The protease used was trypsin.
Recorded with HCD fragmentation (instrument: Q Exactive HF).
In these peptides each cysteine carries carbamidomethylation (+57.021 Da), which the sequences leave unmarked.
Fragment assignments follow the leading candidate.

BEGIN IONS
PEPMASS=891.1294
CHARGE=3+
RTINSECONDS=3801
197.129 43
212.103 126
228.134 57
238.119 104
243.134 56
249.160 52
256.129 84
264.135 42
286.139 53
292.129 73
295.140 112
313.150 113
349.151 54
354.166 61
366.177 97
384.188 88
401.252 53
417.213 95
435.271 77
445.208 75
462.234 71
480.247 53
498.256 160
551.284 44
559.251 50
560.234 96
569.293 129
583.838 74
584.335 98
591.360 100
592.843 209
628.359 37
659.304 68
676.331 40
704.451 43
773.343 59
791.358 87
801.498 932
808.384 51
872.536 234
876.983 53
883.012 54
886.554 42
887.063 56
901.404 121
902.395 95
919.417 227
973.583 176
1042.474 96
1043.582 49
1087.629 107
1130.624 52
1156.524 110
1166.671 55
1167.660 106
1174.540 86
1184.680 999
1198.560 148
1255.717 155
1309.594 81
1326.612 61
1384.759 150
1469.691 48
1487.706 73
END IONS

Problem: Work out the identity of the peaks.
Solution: [(212.103, "int. PN"), (238.119, "int. PGT-H2O"), (243.134, "int. IE"), (256.129, "int. PGT"), (264.135, "a2"), (286.139, "int. GID"), (292.129, "b2"), (295.140, "int. PNT-H2O"), (313.150, "int. PNT"), (349.151, "b3"), (384.188, "int. QPGT"), (401.252, "y7²⁺"), (435.271, "y3"), (445.208, "b4-NH3"), (462.234, "b4"), (498.256, "int. PGTIE"), (559.251, "b5-H2O"), (560.234, "b5-NH3"), (569.293, "int. PGTIEA"), (583.838, "y11-H2O²⁺"), (584.335, "y11-NH3²⁺"), (591.360, "y5"), (592.843, "y11²⁺"), (628.359, "y12²⁺"), (659.304, "b6-NH3"), (676.331, "b6"), (704.451, "y6"), (773.343, "b7-H2O"), (791.358, "b7"), (801.498, "y7"), (872.536, "y8"), (876.983, "y17²⁺"), (901.404, "b8-H2O"), (902.395, "b8-NH3"), (919.417, "b8"), (973.583, "y9"), (1087.629, "y10"), (1156.524, "b11-H2O"), (1166.671, "y11-H2O"), (1167.660, "y11-NH3"), (1174.540, "b11"), (1184.680, "y11"), (1255.717, "y12"), (1384.759, "y13"), (1469.691, "b14-H2O"), (1487.706, "b14")]

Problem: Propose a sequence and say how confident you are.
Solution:
* QYGIDVDQPGTIEAPNTAPLGVFLR (0.99)

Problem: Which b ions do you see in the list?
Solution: b2, b3, b4, b6, b7, b8, b11 and b14.

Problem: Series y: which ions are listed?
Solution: y3, y5, y6, y7, y8, y9, y10, y11, y12, y13 and y17.